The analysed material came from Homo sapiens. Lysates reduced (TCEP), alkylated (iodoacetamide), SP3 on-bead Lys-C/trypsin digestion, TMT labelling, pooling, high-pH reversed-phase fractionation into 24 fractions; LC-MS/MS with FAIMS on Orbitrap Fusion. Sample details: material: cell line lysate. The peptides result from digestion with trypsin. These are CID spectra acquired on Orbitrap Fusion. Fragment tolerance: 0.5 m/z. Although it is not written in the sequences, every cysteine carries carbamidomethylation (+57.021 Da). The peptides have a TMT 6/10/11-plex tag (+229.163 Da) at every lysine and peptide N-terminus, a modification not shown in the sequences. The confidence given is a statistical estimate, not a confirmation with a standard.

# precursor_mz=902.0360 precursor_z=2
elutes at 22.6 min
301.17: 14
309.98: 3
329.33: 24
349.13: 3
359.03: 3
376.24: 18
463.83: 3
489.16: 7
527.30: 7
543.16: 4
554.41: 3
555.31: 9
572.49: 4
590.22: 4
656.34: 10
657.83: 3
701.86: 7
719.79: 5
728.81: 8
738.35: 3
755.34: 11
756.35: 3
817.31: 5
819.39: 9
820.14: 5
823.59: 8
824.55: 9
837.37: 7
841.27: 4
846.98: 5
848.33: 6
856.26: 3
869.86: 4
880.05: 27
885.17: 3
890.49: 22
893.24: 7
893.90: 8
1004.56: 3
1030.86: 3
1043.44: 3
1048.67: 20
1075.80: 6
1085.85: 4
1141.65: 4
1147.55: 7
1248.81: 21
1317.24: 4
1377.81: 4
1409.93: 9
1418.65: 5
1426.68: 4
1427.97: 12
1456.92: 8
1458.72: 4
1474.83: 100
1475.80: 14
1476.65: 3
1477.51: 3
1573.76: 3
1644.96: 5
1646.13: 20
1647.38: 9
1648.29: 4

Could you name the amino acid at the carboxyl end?
K, that is, lysine.

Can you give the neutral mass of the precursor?
1802.057 Da; that is (m/z − 1.00728) times 2.

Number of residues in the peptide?
Peptide length = 13 residues.

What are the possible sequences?
VPETVSAATQTIK
Estimated probability: 0.99

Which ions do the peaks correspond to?
301.17 a1 | 329.33 b1 | 376.24 y1 | 489.16 y2 | 527.30 a3 | 555.31 b3 | 572.49 y3-18 | 590.22 y3 | 656.34 b4 | 755.34 b5 | 756.35 b5 isotope | 819.39 y5 | 824.55 b6-18 | 890.49 y6 | 893.24 precursor-18(2+) | 893.90 precursor-17(2+) | 1048.67 y8 | 1147.55 y9 | 1248.81 y10 | 1377.81 y11 | 1409.93 b12-18 | 1427.97 b12 | 1456.92 y12-18 | 1474.83 y12 | 1475.80 y12 isotope

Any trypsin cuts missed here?
The peptide contains none.